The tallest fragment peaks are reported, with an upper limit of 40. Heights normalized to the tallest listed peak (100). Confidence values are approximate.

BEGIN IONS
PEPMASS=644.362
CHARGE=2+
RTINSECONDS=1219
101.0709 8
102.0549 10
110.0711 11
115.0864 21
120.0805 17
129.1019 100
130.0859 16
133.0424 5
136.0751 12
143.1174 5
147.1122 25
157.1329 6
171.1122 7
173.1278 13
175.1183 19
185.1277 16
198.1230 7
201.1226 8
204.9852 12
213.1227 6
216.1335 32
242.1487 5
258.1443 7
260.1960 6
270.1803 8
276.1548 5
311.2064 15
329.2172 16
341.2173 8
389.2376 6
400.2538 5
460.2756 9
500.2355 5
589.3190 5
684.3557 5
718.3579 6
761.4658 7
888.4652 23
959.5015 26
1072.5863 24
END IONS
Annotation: 147.1122 (y1 +K), 276.1548 (y2 +Q[Deamidated]), 389.2376 (y3 +L), 460.2756 (y4 +A), 589.3190 (y5 +E), 718.3579 (y6 +E), 888.4652 (y8 +GL), 959.5015 (y9 +A), 1072.5863 (y10 +L), 216.1335 (b2 +SK), 329.2172 (b3 +L), 400.2538 (b4 +A), 129.1019 (y1-18), 130.0859 (y1-17), 258.1443 (y2-18), 198.1230 (b2-18), 311.2064 (b3-18), 143.1174 (int GL-28), 157.1329 (int LA-28), 171.1122 (int GL), 185.1277 (int LA), 242.1487 (int LAG), 102.0549 (Imm-E)
Possible identities:
1. SKLAGLEEALQ[Deamidated]K: 0.99
PTMs: deamidation on Q11
Calculated monoisotopic mass: 1286.7082 Da
Share of listed intensity explained: 69%
Backbone bonds with an ion: 9 of 11
Neutral mass: 1286.709 Da

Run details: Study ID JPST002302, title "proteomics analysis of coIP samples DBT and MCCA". Origin (species): Mus musculus. Conditions of this sample: genotype: wild type; treatment: anti-MCCA antibody pull-down. Proteolytic enzyme: trypsin. For these measurements the instrument was Q Exactive and fragmentation was done by HCD.